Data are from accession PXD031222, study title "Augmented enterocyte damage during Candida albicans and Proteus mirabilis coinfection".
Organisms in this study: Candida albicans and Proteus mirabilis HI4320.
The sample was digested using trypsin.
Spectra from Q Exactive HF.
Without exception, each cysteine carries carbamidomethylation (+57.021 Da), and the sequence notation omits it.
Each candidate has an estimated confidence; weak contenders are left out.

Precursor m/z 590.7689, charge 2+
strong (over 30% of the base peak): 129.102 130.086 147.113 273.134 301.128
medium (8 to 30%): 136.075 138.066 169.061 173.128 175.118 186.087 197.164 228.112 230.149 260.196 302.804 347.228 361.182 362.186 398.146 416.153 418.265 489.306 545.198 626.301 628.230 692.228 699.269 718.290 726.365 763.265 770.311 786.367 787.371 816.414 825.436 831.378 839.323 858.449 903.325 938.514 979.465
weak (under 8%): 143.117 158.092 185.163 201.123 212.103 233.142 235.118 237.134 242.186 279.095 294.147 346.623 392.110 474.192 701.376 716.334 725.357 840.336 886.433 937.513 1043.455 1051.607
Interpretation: HYDEM[Oxidation]AASLK
How sure: very high, 99%
PTMs: oxidation on M5
Error: +0.2 ppm
Intensity explained: 65%
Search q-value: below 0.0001
From protein: Acetyl-coenzyme A carboxylase carboxyl transferase subunit alpha (accA_1, A0A1Z1SSQ4)
Protein positions: 278-287
Precursor neutral mass: 1179.523 Da
Fragment matches: 129.102 y(1)-H2O, 130.086 y(1)-NH3, 136.075 imm(Y), 147.113 y(1), 173.128 int SL-CO, 201.123 int SL, 242.186 y(2)-H2O, 260.196 y(2), 273.134 a(2), 279.095 int YD, 301.128 b(2), 346.623 b(5)++, 347.228 y(3), 392.110 int DEM[Oxidation], 398.146 b(3)-H2O, 416.153 b(3), 418.265 y(4), 489.306 y(5), 545.198 b(4), 628.230 b(5)-CH4SO, 692.228 b(5), 699.269 b(6)-CH4SO, 701.376 y(7)-CH4SO, 763.265 b(6), 770.311 b(7)-CH4SO, 816.414 y(8)-CH4SO, 903.325 b(8)-H2O, 979.465 y(9)-CH4SO, 1043.455 y(9)